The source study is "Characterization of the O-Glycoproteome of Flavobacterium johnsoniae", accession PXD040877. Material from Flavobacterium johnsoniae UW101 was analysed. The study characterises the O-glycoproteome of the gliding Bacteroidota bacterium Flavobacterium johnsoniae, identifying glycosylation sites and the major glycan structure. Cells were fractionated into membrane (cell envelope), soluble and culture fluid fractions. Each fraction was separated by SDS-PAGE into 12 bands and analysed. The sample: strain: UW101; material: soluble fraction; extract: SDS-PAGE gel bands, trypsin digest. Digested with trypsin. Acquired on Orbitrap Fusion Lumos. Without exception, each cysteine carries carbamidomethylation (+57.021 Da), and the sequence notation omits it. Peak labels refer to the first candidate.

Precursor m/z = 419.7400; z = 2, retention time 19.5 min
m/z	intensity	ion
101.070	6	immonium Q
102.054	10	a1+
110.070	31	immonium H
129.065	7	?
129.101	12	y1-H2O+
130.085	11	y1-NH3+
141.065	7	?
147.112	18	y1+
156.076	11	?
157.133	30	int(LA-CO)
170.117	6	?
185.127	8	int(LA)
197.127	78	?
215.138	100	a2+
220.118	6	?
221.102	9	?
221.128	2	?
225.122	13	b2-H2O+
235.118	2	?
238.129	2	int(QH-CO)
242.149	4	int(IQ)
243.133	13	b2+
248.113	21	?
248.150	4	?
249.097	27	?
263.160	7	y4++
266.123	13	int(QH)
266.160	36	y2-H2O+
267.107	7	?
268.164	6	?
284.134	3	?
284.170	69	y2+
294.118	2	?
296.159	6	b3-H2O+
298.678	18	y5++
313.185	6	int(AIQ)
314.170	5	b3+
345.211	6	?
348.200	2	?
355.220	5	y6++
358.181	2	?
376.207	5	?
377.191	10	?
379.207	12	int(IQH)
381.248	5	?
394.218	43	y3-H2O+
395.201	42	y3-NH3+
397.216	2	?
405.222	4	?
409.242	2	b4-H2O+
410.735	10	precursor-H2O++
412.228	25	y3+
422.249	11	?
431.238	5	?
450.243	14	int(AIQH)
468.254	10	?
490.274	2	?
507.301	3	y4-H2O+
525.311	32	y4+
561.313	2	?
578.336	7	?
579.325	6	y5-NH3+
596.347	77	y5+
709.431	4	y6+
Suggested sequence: ELAIQHK
Match confidence: confident
Formula: C37H63N11O11; Theoretical neutral mass: 837.4709 Da; Precursor mass error: -6.4 ppm; Explained intensity: 72%; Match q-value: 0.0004; Protein: PSP1 domain protein (Fjoh_0891, A5FLK0); Protein positions: 145-151; Organism: Flavobacterium johnsoniae; Order not shown by the fragments: none